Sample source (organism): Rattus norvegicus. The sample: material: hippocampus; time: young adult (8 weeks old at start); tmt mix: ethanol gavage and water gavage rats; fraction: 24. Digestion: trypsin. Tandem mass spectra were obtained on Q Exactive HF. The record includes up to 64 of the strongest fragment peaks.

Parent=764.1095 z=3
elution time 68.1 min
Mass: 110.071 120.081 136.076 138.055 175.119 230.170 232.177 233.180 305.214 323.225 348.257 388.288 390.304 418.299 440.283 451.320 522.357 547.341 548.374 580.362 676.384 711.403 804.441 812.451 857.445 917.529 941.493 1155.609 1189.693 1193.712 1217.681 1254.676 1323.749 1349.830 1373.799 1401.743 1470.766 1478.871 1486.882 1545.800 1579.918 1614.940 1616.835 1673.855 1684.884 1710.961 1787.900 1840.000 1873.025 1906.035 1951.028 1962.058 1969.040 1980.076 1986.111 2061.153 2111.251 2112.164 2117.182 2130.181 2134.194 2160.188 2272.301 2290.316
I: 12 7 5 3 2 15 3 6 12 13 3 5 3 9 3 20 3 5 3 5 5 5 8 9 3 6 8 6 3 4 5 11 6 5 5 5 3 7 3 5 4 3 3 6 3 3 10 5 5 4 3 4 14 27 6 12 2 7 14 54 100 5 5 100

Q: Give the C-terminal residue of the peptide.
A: K, that is, lysine.

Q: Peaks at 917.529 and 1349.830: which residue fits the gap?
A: Here the gap is 432.301, a match for lysine (K) with a TMTpro tag with its residue mass of 432.302.

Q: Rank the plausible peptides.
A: (+304.21)-LEEQLK(+304.21)ETMEK(+304.21)
Chance of being right: 0.99

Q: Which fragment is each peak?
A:
ion	m/z
cleaved tag	305.21
a1	390.30
b1	418.30
y1	451.32
b2	547.34
y2	580.36
b3	676.38
y3	711.40
b4	804.44
y4	812.45
b5	917.53
y5	941.49
b6	1349.83
y6	1373.80
b7	1478.87
y7	1486.88
b8	1579.92
y8	1614.94
b9	1710.96
b10	1840.00
y10	1873.03
precursor	2290.32

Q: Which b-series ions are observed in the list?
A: b1, b2, b3, b4, b5, b6, b7, b8, b9 and b10.

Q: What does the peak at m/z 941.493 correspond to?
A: m/z 941.493 is identified as y5, representing the last 5 residues (ETMEK), charge 1+.

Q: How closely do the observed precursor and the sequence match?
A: Taking 764.1097 as the calculated m/z, the error equals -0.2 ppm.